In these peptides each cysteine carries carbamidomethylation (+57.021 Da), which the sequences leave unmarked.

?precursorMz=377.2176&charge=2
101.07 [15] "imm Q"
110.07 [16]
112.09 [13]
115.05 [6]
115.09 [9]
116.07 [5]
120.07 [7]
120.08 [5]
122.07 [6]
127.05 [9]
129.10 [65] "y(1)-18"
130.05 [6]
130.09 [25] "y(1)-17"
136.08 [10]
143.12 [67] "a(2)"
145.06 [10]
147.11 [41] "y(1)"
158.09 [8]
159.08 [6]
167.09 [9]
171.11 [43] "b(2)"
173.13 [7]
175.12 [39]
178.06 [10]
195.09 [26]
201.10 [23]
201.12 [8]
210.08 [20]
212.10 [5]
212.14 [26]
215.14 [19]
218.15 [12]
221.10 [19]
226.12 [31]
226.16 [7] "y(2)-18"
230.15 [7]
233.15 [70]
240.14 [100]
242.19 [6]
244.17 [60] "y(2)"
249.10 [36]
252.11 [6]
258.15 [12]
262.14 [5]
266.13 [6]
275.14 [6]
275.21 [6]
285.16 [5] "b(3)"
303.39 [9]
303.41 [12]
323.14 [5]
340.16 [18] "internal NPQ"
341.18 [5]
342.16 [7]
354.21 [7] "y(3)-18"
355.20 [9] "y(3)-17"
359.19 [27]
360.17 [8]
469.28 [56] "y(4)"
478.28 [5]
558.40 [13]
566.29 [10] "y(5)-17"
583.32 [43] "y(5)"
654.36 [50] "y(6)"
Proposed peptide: VANPQPK
Confidence: 0.98
Modified residues: none
Elemental formula: C33H56N10O10
Explained intensity: 42%
Species: Drosophila melanogaster

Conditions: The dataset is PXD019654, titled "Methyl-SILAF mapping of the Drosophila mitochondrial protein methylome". The sample derives from Drosophila melanogaster. Digestion was done with trypsin. Fragmentation was carried out by HCD.